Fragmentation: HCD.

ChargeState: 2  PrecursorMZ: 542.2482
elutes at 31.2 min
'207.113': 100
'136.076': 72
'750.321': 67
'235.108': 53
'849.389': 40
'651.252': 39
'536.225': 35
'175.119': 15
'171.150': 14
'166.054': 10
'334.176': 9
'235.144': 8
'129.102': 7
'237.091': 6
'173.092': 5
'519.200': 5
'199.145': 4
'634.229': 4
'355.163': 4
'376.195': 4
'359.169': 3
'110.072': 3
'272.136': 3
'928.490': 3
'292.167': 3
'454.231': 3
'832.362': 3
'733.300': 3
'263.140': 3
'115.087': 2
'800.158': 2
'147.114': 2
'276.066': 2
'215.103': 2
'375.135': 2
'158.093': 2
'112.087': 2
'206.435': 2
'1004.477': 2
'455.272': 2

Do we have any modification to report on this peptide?
Yes, specifically carbamidomethylation on C6.

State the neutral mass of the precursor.
Mass (neutral) 1082.482 Da, computed as (m/z − 1.00728) × 2.

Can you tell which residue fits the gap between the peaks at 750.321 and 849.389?
The gap equals 99.068 and corresponds to valine (V), which has a residue mass of 99.068.

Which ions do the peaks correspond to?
{"y1 +R": 175.119, "y3 +SN": 376.195, "y4 +C[Carbamidomethyl]": 536.225, "y5 +D": 651.252, "y6 +V": 750.321, "y7 +V": 849.389, "b2 +AY": 235.108, "b3 +V": 334.176, "y1-17": 158.093, "y2-17": 272.136, "y3-17": 359.169, "y4-17": 519.200, "y5-17": 634.229, "y6-17": 733.300, "y7-17": 832.362, "a2": 207.113, "internal-VV-28": 171.150, "internal-VV": 199.145, "internal-VD": 215.103, "internal-YV-28": 235.144, "internal-YV": 263.140, "internal-DC[Carbamidomethyl]": 276.066, "internal-VDC[Carbamidomethyl]": 375.135, "imm R-17": 112.087, "imm Y": 136.076}

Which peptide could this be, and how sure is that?
AYVVDC[Carbamidomethyl]SNR, 0.99

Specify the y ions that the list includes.
y1, y3, y4, y5, y6 and y7.

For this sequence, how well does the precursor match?
The error is +0.3 ppm, given a calculated m/z of 542.2480.